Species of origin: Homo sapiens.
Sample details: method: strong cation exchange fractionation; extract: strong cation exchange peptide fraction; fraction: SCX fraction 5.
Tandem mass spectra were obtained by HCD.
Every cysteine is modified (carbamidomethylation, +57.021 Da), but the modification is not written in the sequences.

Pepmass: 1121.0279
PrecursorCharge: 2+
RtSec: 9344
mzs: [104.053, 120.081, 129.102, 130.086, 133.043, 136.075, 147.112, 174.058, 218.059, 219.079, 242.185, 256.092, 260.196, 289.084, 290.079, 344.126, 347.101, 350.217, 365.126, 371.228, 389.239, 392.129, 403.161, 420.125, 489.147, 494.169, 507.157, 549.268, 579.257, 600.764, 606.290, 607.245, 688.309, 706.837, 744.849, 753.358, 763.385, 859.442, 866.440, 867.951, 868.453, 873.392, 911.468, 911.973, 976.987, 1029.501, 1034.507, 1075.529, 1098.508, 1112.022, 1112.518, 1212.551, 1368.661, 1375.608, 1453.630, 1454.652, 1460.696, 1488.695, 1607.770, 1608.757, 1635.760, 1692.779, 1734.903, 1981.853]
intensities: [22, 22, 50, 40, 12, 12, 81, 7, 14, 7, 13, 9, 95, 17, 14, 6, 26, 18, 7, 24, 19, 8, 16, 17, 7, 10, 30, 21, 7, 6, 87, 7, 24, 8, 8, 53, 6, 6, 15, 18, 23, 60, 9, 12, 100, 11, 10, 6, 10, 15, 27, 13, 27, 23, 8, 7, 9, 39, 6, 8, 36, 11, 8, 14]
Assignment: (ac)-MDMSPLRPQNYLFGCELK
Estimated probability: 0.99
Modified residues: acetylation on the N-terminus
Chemical formula: C98H153N25O29S3
Precursor error: -0.7 ppm
Share of listed intensity explained: 93%
Bonds covered: 14 of 17
Protein match: Nucleophosmin (NPM1, P06748)
Residues: 7-24
Protein's organism: Homo sapiens
Measured neutral mass: 2240.041 Da
Marked peaks:
104.053 → M immonium
120.081 → F immonium
129.102 → y1-18
130.086 → y1-17
133.043 → C(cam) immonium
136.075 → Y immonium
147.112 → y1
174.058 → b1
218.059 → internal GC
219.079 → internal MS
242.185 → y2-18
260.196 → y2
289.084 → b2
290.079 → internal CE
347.101 → internal GCE
365.126 → internal FGC
371.228 → y3-18
389.239 → y3
392.129 → a3
403.161 → internal CEL
420.125 → b3
489.147 → b4-18
494.169 → internal FGCE
507.157 → b4
549.268 → y4
606.290 → y5
688.309 → b11^2
744.849 → b12^2
753.358 → y6
859.442 → y14-17^2
866.440 → y7
867.951 → y14^2
868.453 → y14^2 isotope
873.392 → b7
911.468 → y15^2
911.973 → y15^2 isotope
976.987 → y16^2
1029.501 → y8
1034.507 → y17^2
1098.508 → b9
1112.022 → prec-18^2
1112.518 → prec-17^2
1212.551 → b10
1368.661 → y11
1375.608 → b11
1460.696 → a12
1488.695 → b12
1607.770 → a13
1635.760 → b13
1692.779 → b14
1734.903 → y14
1981.853 → b16